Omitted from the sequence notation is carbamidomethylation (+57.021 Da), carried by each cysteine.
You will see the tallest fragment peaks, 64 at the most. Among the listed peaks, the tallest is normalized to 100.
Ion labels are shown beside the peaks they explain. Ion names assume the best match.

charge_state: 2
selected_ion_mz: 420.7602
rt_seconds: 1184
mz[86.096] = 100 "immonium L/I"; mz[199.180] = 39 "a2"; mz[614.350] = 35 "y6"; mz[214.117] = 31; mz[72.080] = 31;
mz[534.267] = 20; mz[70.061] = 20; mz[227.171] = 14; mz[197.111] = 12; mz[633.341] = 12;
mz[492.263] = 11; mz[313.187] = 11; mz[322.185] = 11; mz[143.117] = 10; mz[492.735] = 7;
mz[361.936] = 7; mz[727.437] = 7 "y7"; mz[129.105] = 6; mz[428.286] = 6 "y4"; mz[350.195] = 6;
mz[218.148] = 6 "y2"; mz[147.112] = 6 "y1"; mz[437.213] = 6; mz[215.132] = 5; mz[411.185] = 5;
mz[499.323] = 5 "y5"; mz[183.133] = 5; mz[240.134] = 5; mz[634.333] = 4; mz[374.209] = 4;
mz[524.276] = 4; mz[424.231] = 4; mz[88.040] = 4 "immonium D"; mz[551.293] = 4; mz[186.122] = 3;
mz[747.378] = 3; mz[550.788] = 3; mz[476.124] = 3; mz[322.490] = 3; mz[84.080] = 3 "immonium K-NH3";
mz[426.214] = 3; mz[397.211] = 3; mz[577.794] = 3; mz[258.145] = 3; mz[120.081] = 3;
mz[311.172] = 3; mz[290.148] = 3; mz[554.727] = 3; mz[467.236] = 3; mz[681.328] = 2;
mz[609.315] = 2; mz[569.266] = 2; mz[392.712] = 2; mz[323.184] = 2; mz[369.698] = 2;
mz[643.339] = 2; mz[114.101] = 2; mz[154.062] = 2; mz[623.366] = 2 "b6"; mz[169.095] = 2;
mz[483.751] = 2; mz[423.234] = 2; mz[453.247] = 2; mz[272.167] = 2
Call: LLDAPLAK
Estimated confidence: very strong
Molecular formula: C39H69N9O11
Theoretical neutral mass: 839.5117 Da
Backbone bonds with an ion: 6 of 7
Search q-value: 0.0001

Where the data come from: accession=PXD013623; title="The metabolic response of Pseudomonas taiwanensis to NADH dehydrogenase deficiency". Species of origin: Pseudomonas taiwanensis. Sample details: strain: VLB120; material: cells. For digestion, trypsin was used. The mass spectrometer used for acquisition was 6550 iFunnel Q-TOF LC/MS.